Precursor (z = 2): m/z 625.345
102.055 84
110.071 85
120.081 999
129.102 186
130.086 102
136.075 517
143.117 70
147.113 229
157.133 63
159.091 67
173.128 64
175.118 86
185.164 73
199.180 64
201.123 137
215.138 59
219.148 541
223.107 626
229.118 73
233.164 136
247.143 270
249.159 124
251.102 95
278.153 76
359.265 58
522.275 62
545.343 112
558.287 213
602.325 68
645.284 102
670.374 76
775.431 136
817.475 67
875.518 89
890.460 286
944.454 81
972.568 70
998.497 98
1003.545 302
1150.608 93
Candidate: VFIDTEWLVK
Match confidence: confident
Modifications: none
Elemental formula: C61H92N12O16
Theoretical neutral mass: 1248.6754 Da
Share of listed intensity explained: 58%
Bonds covered: 7 of 9
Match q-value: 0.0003
Precursor neutral mass: 1248.675 Da
Order taken from the database: T5-E6, L8-V9
Peaks accounted for:
120.081,Imm-F
219.148,a2+
1003.545,y8+
890.460,y7+
247.143,b2+
147.113,y1+
558.287,b5-H2O+
129.102,y1-H2O+
201.123,int. ID-CO
775.431,y6+
545.343,y4+
130.086,y1-NH3+
1150.608,y9+
102.055,Imm-E
229.118,int. ID
159.091,Imm-W
359.265,y3+

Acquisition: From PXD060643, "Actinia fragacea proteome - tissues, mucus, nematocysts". Taxon: Actinia fragacea. Sample details: material: nematocysts; extract: SDT buffer protein extract, trypsin digest. Digestion of the proteins employed trypsin. Analysis was carried out on Q Exactive HF.